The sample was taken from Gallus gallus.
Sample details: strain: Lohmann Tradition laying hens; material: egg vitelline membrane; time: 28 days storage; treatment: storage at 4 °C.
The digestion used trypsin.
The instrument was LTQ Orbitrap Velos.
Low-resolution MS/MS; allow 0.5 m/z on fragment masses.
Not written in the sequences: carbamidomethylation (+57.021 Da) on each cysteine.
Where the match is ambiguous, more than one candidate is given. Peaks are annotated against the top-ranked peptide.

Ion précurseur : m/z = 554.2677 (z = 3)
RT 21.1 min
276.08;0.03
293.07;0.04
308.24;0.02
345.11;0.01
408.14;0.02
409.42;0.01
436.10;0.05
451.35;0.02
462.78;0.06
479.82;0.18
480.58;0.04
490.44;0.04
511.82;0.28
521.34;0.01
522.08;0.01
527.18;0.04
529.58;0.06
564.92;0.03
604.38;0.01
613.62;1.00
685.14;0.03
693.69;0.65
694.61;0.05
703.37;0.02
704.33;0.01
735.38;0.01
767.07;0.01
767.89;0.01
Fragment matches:
ion	m/z
y9++	479.82
y11++	564.92
y12++	613.62
y13+++	462.78
y14+++	511.82
b4	436.10
b7	703.37
y13++ or b14++	693.69
b7 M+1	704.33
Leading candidate: AGM(ox)CPAVGSSPTRPTR (0.99)
PTMs: oxidation on M3; Formula: C66H113N23O23S2; Calculated monoisotopic mass: 1659.7821 Da; Precursor error: -0.5 ppm; Share of listed intensity explained: 83%; Bond coverage: 5 of 15; From protein: WAP four-disulfide core domain 2 (WFDC2, A0A8V0YTD7); Protein positions: 59-74; Observed mass: 1659.781 Da; Order taken from the database: A1-G2, A6-V7, G8-R16